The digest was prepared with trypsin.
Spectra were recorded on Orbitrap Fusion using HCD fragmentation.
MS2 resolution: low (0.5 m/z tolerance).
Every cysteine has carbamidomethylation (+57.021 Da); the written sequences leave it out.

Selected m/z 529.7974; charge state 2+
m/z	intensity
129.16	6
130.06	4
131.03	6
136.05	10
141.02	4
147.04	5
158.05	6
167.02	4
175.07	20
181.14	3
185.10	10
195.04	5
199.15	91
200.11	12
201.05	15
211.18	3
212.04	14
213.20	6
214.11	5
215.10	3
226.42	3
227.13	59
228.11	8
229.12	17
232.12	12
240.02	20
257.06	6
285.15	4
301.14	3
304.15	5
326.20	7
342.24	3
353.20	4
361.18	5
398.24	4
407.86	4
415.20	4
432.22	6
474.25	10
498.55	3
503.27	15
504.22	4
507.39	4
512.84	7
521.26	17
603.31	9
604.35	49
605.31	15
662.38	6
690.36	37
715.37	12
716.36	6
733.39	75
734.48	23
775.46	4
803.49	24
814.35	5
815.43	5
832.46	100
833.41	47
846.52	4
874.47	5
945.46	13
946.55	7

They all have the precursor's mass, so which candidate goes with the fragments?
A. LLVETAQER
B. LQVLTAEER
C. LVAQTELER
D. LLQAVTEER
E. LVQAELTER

A, sequence LLVETAQER.

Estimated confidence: 0.99
Ion assignments: y1 175.07; y2 304.15; y3 432.22; y4 503.27; y5 604.35; y6 733.39; y7 832.46; y8 945.46; b2 227.13; b3 326.20; y1-NH3 158.05; y3-NH3 415.20; y6-H2O 715.37; y7-H2O 814.35; a2 199.15; y4 13C 504.22; y5 13C 605.31; y6 13C 734.48; y7 13C 833.41; y8 13C 946.55